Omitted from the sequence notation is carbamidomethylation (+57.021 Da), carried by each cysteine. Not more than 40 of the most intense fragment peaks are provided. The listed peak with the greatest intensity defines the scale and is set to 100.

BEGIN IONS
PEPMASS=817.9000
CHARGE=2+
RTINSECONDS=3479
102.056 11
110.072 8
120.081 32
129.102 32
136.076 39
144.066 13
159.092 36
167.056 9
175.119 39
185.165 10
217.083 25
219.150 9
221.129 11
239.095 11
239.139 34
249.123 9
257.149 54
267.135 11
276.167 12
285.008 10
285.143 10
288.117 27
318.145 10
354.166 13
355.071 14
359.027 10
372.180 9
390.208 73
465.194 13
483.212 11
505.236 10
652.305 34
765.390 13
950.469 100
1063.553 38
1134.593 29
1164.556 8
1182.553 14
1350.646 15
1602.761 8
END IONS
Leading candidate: (+42.01)-ELSEALGQIFDSQR [probable, 90%]
Modified residues: acetylation on the N-terminus
Molecular formula: C70H111N19O26
Calculated monoisotopic mass: 1633.7948 Da
Explained intensity: 65%
Backbone bonds with an ion: 10 of 13
Protein match: Galectin-3-binding protein (LGALS3BP, Q08380)
Protein positions: 138-151
Measured neutral mass: 1633.785 Da
Stretches of unproven order: E1-L2, G7-Q8, S12-Q13
Identified fragments: 102.056 [imm E]; 120.081 [imm F]; 144.066 [a(1)]; 175.119 [y(1)]; 217.083 [internal SE]; 257.149 [a(2)]; 267.135 [b(2)-H2O]; 285.143 [b(2)]; 288.117 [internal SEA]; 354.166 [b(3)-H2O]; 372.180 [b(3)]; 390.208 [y(3)]; 483.212 [b(4)-H2O]; 505.236 [y(4)]; 652.305 [y(5)]; 765.390 [y(6)]; 950.469 [y(8)]; 1063.553 [y(9)]; 1134.593 [y(10)]; 1350.646 [y(12)]

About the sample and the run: Species: Homo sapiens. Sample details: material: ejaculated spermatozoa. Protease for the digest: trypsin. Fragmentation was carried out by HCD.